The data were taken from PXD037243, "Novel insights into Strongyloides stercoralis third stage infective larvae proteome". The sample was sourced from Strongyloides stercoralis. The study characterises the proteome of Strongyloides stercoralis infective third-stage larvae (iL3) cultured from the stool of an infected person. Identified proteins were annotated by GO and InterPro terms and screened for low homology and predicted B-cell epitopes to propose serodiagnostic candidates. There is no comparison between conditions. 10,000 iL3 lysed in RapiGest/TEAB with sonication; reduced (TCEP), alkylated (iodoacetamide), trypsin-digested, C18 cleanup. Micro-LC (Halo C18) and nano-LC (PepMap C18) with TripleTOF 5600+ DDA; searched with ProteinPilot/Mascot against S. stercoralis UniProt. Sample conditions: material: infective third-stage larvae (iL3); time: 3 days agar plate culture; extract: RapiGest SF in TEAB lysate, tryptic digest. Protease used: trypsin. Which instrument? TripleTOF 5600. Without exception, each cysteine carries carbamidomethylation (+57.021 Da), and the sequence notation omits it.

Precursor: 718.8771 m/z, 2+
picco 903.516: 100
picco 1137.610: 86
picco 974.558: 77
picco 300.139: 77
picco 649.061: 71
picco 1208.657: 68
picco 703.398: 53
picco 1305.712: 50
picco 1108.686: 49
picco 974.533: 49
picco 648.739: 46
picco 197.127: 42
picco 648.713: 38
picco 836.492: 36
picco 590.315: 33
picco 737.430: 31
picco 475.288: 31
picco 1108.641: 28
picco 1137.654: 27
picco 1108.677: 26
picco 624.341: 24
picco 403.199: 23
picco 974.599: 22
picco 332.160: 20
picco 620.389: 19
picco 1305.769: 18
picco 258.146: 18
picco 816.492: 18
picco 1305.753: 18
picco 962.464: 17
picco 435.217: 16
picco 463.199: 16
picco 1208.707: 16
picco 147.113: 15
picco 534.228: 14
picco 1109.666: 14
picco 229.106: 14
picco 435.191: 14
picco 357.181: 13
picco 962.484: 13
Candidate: MPAYASILDSLQK (99%)
Formula: C64H105N15O20S; Calculated monoisotopic mass: 1435.7381 Da; Error: +1.1 ppm; Explained intensity: 53%; Cleavages seen: 10 of 12; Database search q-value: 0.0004; Neutral mass: 1435.740 Da
Peak assignments:
147.113,y1 +K
475.288,y4 +SLQ
590.315,y5 +D
703.398,y6 +L
816.492,y7 +I
903.516,y8 +S
974.558,y9 +A
1137.610,y10 +Y
1208.657,y11 +A
1305.712,y12 +P
300.139,b3 +MPA
463.199,b4 +Y
534.228,b5 +A
962.464,b9
258.146,y2-NH3
332.160,internal PAY
403.199,internal PAYA